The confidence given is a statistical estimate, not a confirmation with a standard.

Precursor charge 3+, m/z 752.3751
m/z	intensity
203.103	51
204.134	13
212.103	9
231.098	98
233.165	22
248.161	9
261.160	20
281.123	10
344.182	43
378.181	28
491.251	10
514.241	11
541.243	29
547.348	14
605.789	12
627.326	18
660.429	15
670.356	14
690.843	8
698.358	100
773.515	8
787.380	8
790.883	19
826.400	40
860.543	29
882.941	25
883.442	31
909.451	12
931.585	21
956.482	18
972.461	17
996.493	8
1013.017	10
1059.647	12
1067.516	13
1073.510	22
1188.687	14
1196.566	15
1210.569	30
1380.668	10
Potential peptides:
1) TELFIAAEGIHTGQFVYC[+71.0371]GK 90%
PTMs: propionamide on C18 | Formula: C103H155N25O30S | Theoretical neutral mass: 2254.1092 Da | Precursor mass error: -2.6 ppm | Bonds covered: 13 of 19 | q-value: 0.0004 | Residues the ladder does not order: T1-E2, A7-E8, G9-I10, G13-Q14, F15-V16, G19-K20
What each peak is: 204.134 -> y2; 378.181 -> y3; 541.243 -> y4; 787.380 -> y6; 972.461 -> y8; 1073.510 -> y9; 1210.569 -> y10; 605.789 -> y10²⁺; 1380.668 -> y12; 690.843 -> y12²⁺; 790.883 -> y14²⁺; 826.400 -> y15²⁺; 882.941 -> y16²⁺; 956.482 -> y17²⁺; 1013.017 -> y18²⁺; 231.098 -> b2; 344.182 -> b3; 491.251 -> b4; 203.103 -> a2; 233.165 -> int(LF-CO); 261.160 -> int(LF); 883.442 -> y16²⁺+i

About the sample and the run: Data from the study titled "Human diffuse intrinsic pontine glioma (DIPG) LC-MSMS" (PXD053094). The biological source of the sample is Homo sapiens. The study examines how H3.3K27M oncohistones drive CREB5/ID1 expression to sustain stem-like states in diffuse intrinsic pontine glioma cells, and how CREB5 cooperates with BRG1. Flag-tag immunoprecipitation coupled with mass spectrometry was used to identify interaction partners of a Flag-tagged bait, compared with an empty-vector control. Whole-cell lysates of DIPG cells immunoprecipitated with anti-Flag affinity gel, eluates run on SDS-PAGE, Coomassie-stained bands excised, in-gel digested and analysed by LC-MS/MS on a Q Exactive HF; database search against human UniProt at 1% FDR. Experimental condition: material: anti-Flag immunoprecipitate from whole-cell lysate; extract: Flag affinity pull-down, SDS-PAGE gel bands. The digesting enzyme was trypsin. Instrument = Q Exactive HF; fragmentation = HCD.